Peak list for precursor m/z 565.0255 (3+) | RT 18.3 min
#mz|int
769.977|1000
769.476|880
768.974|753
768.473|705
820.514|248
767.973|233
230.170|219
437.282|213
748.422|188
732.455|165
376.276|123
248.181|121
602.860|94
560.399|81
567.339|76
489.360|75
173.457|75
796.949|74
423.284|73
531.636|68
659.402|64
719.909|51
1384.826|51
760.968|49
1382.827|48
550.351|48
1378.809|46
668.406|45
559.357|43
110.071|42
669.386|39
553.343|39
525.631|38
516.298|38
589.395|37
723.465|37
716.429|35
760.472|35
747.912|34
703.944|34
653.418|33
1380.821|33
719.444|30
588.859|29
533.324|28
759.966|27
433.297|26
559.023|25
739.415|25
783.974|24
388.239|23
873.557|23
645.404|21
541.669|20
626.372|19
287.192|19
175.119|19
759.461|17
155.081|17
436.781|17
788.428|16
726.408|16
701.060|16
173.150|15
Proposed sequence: [TMT6plex]-GTQK[TMT6plex]PYALK[TMT6plex] [99%]
PTMs: a TMT 6/10/11-plex tag on the N-terminus, a TMT 6/10/11-plex tag on K4 and a TMT 6/10/11-plex tag on K9
Calculated monoisotopic mass: 1692.0543 Da
Matched intensity: 22%
Protein match: Calcium/calmodulin-dependent protein kinase type IV (CAMK4, Q16566)
Location: 67-75
Measured neutral mass: 1692.055 Da
Identified fragments:
  230.170 intact tag
  287.192 b1
  376.276 y1
  388.239 b2
  437.282 b4^2
  489.360 y2
  516.298 b3
  559.023 parent-H2O^3
  559.357 parent-H2O^3 iso1
  560.399 y3
  567.339 b6^2
  589.395 y6^2
  602.860 b7^2
  653.418 y7^2
  659.402 b8^2
  703.944 y8^2
  723.465 y4
  820.514 y5
  873.557 b4

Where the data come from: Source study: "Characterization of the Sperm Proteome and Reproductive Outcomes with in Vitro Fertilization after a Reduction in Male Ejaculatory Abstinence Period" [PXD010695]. Organism(s): Homo sapiens. Sample conditions: material: sperm from semen; clinical group: normal. Digestion: trypsin. Fragmentation by HCD; spectra measured on Orbitrap Fusion.